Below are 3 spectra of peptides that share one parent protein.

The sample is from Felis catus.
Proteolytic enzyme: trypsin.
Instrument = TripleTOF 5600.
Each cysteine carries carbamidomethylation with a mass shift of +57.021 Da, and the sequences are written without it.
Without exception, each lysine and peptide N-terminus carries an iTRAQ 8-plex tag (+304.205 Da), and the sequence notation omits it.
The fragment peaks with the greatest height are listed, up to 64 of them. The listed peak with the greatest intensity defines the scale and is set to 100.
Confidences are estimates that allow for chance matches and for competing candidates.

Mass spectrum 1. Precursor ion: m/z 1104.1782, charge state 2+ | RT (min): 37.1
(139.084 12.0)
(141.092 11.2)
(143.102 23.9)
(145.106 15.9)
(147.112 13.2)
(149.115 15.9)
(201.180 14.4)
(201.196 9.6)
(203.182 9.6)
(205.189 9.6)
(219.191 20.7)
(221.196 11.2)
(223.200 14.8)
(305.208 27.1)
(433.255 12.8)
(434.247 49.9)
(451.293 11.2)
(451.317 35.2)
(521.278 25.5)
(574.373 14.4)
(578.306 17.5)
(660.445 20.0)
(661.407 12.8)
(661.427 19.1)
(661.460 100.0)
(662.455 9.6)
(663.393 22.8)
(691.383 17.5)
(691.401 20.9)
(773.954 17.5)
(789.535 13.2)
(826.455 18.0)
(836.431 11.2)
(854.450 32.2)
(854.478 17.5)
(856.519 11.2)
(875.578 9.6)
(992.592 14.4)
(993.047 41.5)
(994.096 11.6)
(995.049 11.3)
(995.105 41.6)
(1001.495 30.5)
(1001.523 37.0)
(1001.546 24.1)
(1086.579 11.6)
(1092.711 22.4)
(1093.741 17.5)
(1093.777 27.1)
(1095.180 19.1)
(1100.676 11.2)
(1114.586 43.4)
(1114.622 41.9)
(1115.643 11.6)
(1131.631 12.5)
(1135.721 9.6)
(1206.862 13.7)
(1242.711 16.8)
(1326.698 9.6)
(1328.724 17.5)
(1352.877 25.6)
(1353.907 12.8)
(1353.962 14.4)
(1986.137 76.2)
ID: ESGLYFIKPLK - 99%
Fragment assignments: {"434.25": "b1", "451.32": "y1", "521.28": "b2", "578.31": "b3", "661.46": "y3", "663.39": "a4", "691.40": "b4", "773.95": "b8++", "826.46": "a5", "836.43": "b5-H2O", "854.45": "b5", "856.52": "internal YFIK", "1001.52": "b6", "1093.74": "y4", "1095.18": "p-H2O++", "1114.62": "b7", "1206.86": "y5", "1353.91": "y6"}

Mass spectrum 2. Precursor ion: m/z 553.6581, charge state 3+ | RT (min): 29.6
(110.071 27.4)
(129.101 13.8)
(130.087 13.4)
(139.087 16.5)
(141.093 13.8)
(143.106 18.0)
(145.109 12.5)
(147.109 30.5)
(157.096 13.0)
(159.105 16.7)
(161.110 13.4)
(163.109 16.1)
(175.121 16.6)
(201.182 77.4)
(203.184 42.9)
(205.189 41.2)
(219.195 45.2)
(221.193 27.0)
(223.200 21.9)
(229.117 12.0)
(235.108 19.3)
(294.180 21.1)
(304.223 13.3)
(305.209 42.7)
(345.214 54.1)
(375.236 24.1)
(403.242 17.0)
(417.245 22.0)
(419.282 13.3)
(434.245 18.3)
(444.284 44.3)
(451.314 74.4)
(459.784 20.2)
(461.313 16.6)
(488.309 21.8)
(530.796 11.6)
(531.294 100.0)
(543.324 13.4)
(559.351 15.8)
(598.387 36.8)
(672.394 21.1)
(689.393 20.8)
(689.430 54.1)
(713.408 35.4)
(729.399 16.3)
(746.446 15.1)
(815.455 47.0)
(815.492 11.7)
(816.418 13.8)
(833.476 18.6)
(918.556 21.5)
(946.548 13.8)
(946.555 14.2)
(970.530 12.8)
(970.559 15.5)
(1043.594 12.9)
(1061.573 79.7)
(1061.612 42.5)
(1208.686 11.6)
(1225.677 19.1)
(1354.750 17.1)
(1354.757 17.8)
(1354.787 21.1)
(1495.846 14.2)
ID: RLDGSLDFK - 99%
Fragment assignments: {"305.21": "cleaved tag", "345.21": "b3++", "417.25": "b5++", "451.31": "y1", "461.31": "b1", "531.29": "b7++", "598.39": "y2", "672.39": "b3-NH3", "689.43": "b3", "713.41": "y3", "746.45": "b4", "815.46": "b5-H2O", "833.48": "b5", "946.56": "b6", "970.56": "y6", "1043.59": "b7-H2O", "1061.57": "b7"}

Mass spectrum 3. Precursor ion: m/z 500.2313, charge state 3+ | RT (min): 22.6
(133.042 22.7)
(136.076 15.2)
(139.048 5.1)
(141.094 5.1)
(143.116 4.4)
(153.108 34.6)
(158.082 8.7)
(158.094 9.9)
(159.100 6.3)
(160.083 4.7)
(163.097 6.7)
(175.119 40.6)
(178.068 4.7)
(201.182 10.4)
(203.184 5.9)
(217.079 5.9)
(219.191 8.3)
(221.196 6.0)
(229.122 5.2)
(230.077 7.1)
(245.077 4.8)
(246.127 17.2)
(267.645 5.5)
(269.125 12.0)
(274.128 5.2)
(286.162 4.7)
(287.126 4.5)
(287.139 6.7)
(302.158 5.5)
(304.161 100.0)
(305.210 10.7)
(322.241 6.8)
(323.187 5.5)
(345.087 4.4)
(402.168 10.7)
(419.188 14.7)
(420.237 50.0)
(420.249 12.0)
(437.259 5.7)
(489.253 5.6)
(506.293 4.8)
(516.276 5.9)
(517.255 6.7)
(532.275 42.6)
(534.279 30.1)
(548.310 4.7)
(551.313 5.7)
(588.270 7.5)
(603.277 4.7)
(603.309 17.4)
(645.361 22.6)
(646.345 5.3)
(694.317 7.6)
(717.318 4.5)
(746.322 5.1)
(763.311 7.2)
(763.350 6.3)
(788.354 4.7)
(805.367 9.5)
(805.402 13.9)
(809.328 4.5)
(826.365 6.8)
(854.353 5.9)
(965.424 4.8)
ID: DNCCILDER - 99%
Fragment assignments: {"133.04": "imm(C(cam))", "158.09": "y1-NH3", "175.12": "y1", "245.08": "internal DE", "287.14": "y2-NH3", "304.16": "y2", "323.19": "y5++", "402.17": "y3-NH3", "419.19": "y3", "420.24": "b1", "506.29": "a2", "516.28": "b2-H2O", "517.26": "b2-NH3", "532.28": "y4", "534.28": "b2", "645.36": "y5", "694.32": "b3", "788.35": "y6-NH3", "805.40": "y6", "854.35": "b4", "965.42": "y7"}

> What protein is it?
Fibrinogen C-terminal domain-containing protein (FGG, A0ABI7YZQ5).

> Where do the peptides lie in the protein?
DNCCILDER (32-40), ESGLYFIKPLK (200-210), RLDGSLDFK (234-242).

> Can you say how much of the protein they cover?
Covered: 29 of 448 residues = 6%.